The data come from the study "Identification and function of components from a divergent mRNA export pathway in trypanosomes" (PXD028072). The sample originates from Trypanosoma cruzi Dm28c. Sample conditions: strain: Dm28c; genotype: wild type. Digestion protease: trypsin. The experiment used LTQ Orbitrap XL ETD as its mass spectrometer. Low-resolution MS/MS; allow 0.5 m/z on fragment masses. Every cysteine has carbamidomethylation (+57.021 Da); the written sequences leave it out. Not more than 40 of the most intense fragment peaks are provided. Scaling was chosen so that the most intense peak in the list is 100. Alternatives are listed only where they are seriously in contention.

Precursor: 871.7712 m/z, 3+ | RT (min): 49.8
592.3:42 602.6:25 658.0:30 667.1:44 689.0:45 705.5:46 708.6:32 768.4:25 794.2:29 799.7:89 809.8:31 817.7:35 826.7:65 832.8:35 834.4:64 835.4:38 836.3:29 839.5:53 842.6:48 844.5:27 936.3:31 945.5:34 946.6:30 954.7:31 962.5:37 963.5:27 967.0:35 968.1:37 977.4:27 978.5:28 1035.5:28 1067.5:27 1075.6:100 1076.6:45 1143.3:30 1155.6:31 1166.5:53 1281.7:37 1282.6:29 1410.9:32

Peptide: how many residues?
It contains 24 residues.

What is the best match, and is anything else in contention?
AEQTNHSVSIVDEKLQEIATDTGK, very strong

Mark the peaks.
1075.6 = y10, 826.7 = b15^2, 834.4 = y8, 1166.5 = b11, 705.5 = y7, 1076.6 = y10+i, 667.1 = y12^2, 592.3 = y6, 835.4 = y8+i, 962.5 = y9, 1281.7 = b12, 967.0 = y18^2, 1410.9 = b13, 1143.3 = y21^2, 1282.6 = b12+i, 1035.5 = y19^2, 963.5 = y9+i, 1067.5 = b10, 768.4 = b7, 602.6 = y11^2

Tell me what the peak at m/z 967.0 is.
The peak at m/z 967.0 is the ion y18^2, which here means the last 18 residues (SVSIVDEKLQEIATDTGK), charge 2+.

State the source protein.
Flagellar attachment zone protein 1 conserved domain-containing protein (C4B63_24g197, A0A2V2VFP9), residues 51 to 74.

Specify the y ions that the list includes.
y6, y7, y8, y9, y10, y11, y12, y18, y19 and y21.